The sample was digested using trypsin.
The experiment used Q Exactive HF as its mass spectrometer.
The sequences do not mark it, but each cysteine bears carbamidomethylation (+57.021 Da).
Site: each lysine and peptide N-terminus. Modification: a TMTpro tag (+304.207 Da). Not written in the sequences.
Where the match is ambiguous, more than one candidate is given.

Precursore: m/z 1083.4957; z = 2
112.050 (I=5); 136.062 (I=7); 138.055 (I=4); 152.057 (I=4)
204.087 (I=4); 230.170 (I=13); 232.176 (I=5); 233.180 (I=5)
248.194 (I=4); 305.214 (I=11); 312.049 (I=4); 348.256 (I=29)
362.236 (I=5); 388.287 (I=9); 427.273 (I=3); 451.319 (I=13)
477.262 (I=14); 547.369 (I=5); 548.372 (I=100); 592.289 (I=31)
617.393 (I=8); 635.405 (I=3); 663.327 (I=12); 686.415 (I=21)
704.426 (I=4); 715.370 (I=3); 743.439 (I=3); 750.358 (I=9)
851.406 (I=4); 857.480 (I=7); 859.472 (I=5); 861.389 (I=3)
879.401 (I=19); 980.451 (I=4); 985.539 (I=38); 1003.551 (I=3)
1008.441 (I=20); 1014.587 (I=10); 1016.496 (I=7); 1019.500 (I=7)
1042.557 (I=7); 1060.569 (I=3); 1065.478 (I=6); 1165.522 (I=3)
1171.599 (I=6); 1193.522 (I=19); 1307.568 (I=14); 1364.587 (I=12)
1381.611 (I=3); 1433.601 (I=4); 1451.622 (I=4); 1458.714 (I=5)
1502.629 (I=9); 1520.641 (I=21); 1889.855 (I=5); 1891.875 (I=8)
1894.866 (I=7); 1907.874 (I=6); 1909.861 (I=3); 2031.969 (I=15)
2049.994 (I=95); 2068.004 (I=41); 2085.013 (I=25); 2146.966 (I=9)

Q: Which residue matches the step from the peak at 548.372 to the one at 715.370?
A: Gap 166.998: serine (S) with phosphorylation, residue mass 166.998.

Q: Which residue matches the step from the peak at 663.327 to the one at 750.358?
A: That is a gap of 87.031, so it matches serine (S) (residue mass 87.032).

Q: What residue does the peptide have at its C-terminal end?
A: K (lysine).

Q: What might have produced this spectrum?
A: GDDASEEGQNGSS[Phospho]PK (confidence 98%)

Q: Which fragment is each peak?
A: y2 (548.372), b3 (592.289), b13-H3PO4 (1520.641), b7 (1008.441), b6 (879.401), b9 (1193.522), b10 (1307.568), b2 (477.262), y1 (451.319), b4 (663.327), b11 (1364.587), tag ion (305.214), b5 (750.358), y3-H3PO4 (617.393), b1 (362.236), a7 (980.451), a6 (851.406), b12-H2O (1433.601), b12 (1451.622), y4-H3PO4 (704.426), b6-H2O (861.389), a9 (1165.522), y7-H3PO4 (1003.551), y3 (715.370), y8-H3PO4 (1060.569)

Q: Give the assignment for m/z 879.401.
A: m/z 879.401 = b6; the first 6 residues (GDDASE), charge 1+.

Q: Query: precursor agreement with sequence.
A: Referenced to the computed m/z of 1083.4958, the error is -0.1 ppm.